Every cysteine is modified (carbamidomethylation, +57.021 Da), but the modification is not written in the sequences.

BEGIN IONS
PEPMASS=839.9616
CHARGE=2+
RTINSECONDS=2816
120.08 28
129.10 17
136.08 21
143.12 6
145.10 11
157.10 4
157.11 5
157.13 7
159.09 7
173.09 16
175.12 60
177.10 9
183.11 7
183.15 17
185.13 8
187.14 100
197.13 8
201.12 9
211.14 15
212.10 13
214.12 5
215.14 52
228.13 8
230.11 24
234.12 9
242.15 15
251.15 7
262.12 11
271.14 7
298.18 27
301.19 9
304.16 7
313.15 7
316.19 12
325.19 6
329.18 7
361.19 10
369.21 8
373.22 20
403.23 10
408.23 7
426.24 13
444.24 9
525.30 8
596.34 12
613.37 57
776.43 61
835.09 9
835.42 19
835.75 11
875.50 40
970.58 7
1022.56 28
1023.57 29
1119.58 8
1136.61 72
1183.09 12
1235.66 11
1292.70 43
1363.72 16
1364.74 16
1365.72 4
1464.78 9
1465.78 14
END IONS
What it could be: {"TLTAGVNFVYPIVER": 0.99}
Formula: C78H123N19O22
Monoisotopic mass: 1677.9090 Da
Precursor mass error: -0.2 ppm
Protein: Paraslipin (LMG27198_04300, A0A9W6GQY6)
Position in protein: 68-82
Order not fixed by the main ion series: T1-L2, G5-V6, P11-I12
What each peak is: 175.12 = y_1+, 304.16 = y_2+, 403.23 = y_3+, 613.37 = y_5+, 776.43 = y_6+, 875.50 = y_7+, 1022.56 = y_8+, 1136.61 = y_9+, 1292.70 = y_11+, 1464.78 = y_13+, 215.14 = b_2+, 316.19 = b_3+, 157.11 = y_1-H2O+, 596.34 = y_5-NH3+, 1119.58 = y_9-NH3+, 197.13 = b_2-H2O+, 298.18 = b_3-H2O+, 369.21 = b_4-H2O+, 426.24 = b_5-H2O+, 525.30 = b_6-H2O+, 187.14 = a_2+, 129.10 = internal GV-CO, 145.10 = internal TA-CO, 157.10 = internal GV, 173.09 = internal TA, 183.15 = internal PI-CO, 211.14 = internal PI, 212.10 = internal TAG-H2O, 214.12 = internal VN, 228.13 = internal AGV, 230.11 = internal TAG, 234.12 = internal NF-CO, 262.12 = internal NF, 271.14 = internal GVN, 329.18 = internal TAGV, 361.19 = internal VNF, 120.08 = immonium F, 136.08 = immonium Y, 1023.57 = y_8+ iso1, 1465.78 = y_13+ iso1

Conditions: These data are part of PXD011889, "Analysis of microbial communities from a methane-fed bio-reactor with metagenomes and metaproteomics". Microbial communities from a methane-fed bioreactor using selenate as the electron acceptor were studied to link community members to methane oxidation and selenate reduction. Metagenomes from biological replicates served as the protein database for metaproteomic detection of expressed proteins. Conditions of this sample: organism: bioreactor microbial community (Methylocystis, Pseudoxanthomonas, Meiothermus); treatment: methane with selenate as electron acceptor. Protease for the digest: trypsin. These are HCD spectra acquired on Q Exactive Plus.